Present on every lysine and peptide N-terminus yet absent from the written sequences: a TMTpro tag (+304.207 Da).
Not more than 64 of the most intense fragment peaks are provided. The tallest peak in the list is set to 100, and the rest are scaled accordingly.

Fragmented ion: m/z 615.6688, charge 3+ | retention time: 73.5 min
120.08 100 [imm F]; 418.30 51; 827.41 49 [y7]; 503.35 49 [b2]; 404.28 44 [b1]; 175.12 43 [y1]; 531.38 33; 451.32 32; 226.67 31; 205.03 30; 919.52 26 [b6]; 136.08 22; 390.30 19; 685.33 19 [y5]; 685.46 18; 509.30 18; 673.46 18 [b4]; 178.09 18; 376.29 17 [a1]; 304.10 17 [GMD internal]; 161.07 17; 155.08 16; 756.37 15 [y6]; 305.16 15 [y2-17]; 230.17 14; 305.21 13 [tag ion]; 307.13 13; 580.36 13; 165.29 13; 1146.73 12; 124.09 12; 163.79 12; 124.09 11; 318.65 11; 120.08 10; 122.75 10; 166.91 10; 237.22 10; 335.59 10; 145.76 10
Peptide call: VVIGMDVAASEFFR [99%]
Mods: only the fixed ones | Elemental formula: C78[13C]7H134N18[15N]2O23S | Theoretical neutral mass: 1843.9827 Da | Mass error: +1.0 ppm | Explained intensity: 47% | Species: Homo sapiens | Neutral mass: 1843.985 Da | Residues the ladder does not order: I3-G4, M5-D6, S10-F13

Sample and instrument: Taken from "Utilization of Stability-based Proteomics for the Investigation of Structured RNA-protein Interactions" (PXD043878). Species: Homo sapiens. Sample details: strain: LNCaP; material: nuclear lysate. Digestion of the proteins employed trypsin. Spectra were recorded on Orbitrap Exploris 480 using HCD fragmentation.